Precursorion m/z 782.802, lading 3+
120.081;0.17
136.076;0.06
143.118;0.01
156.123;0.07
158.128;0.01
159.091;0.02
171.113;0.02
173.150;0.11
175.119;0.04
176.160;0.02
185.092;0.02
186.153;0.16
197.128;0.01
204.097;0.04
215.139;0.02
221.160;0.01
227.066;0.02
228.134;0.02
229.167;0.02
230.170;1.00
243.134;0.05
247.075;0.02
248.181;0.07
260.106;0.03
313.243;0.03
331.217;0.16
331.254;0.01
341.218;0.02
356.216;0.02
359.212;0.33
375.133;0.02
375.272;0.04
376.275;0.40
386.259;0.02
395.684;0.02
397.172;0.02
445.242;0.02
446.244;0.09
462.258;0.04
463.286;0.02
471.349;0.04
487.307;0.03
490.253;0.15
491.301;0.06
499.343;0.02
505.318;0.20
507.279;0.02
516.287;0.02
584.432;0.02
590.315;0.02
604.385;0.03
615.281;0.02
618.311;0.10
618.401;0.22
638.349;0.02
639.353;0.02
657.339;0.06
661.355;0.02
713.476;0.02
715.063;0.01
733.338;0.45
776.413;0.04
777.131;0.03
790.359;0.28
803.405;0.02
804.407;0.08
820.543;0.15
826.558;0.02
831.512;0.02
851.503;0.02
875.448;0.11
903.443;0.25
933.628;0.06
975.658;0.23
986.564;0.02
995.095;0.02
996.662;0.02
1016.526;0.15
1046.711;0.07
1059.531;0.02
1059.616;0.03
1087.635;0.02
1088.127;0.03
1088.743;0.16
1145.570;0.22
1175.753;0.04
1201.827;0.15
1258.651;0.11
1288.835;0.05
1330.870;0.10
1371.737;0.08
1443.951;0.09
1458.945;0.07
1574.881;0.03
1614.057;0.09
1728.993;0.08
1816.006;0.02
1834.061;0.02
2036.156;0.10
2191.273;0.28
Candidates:
1. (+229.16)-EMQDGILELIK(+229.16)IEK(+229.16), probability 50%
2. (+229.16)-EMQDGIIELIK(+229.16)IEK(+229.16), probability 50%
Measured neutral mass: 2345.384 Da
Fragment matches (best match): 143.118 is GI-CO internal | 171.113 is GI internal | 215.139 is LE-CO internal | 230.170 is intact tag | 243.134 is LE internal | 260.106 is MQ internal | 331.217 is a1 | 356.216 is ILE internal | 359.212 is b1 | 375.133 is MQD internal | 376.275 is y1 | 462.258 is a2 | 471.349 is IK(+229.16) internal | 487.307 is y2-H2O | 490.253 is b2 | 505.318 is y2 | 584.432 is LIK(+229.16) internal | 590.315 is a3 | 618.311 is b3 | 618.401 is y3 | 713.476 is y8-H2O(2+) | 733.338 is b4 | 777.131 is parent-NH3(3+) | 790.359 is b5 | 875.448 is a6 | 903.443 is b6 | 975.658 is y4 | 1016.526 is b7 | 1088.743 is y5 | 1145.570 is b8 | 1201.827 is y6 | 1258.651 is b9 | 1330.870 is y7 | 1371.737 is b10 | 1443.951 is y8 | 1614.057 is y10 | 1728.993 is b11

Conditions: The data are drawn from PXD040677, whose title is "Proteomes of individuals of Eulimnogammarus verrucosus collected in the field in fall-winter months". Sample details: organism: Eulimnogammarus verrucosus; material: whole body; setting: lake littoral, field collected. Protein cleavage by trypsin. Spectra from Q Exactive HF. Peaks come from MaxQuant's processed lists, in which most multiply charged fragments are given as 1+.